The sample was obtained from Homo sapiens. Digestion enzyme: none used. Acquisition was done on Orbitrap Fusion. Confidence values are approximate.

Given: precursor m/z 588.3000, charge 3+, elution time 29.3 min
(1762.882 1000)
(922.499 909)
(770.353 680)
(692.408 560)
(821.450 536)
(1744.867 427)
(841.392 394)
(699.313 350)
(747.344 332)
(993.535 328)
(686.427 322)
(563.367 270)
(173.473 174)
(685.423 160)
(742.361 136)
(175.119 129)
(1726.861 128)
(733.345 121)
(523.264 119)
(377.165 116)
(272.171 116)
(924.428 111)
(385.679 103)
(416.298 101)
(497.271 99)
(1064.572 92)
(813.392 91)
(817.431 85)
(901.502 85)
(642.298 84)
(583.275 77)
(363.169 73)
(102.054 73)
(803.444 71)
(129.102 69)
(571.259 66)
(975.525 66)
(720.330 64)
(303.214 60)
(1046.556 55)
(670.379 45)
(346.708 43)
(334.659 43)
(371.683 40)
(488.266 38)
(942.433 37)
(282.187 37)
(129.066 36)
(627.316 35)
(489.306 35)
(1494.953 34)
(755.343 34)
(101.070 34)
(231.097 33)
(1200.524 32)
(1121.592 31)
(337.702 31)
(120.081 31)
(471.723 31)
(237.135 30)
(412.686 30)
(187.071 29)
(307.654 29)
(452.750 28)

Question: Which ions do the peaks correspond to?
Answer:
175.119	y(1) +R
303.214	y(2) +K
416.298	y(3) +I
563.367	y(4) +F
282.187	y(4)^2+
692.408	y(5) +E
346.708	y(5)^2+
821.450	y(6) +E
922.499	y(7) +T
993.535	y(8) +A
497.271	y(8)^2+
1064.572	y(9) +A
1121.592	y(10) +G
571.259	b(5)
642.298	b(6) +A
699.313	b(7) +G
770.353	b(8) +A
385.679	b(8)^2+
841.392	b(9) +A
942.433	b(10) +T
471.723	b(10)^2+
1200.524	b(12) +EE
337.702	y(5)-18^2+
803.444	y(6)-18
452.750	y(7)-18^2+
975.525	y(8)-18
488.266	y(8)-18^2+
1046.556	y(9)-18
377.165	b(8)-17^2+
412.686	b(9)-17^2+
924.428	b(10)-18
742.361	a(8)
813.392	a(9)
1762.882	precursor
129.066	AG internal
231.097	TE internal
101.070	imm. Q
102.054	imm. E
120.081	imm. F

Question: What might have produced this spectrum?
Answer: GQRDNAGAATEEFIKR, firm

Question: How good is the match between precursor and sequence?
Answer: The mass error is +1.3 ppm, as the calculated m/z is 588.2992.

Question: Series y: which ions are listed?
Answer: y1, y2, y3, y4, y5, y6, y7, y8, y9 and y10.

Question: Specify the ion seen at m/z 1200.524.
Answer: At m/z 1200.524: b(12), corresponding to the first 12 residues (GQRDNAGAATEE), charge 1+.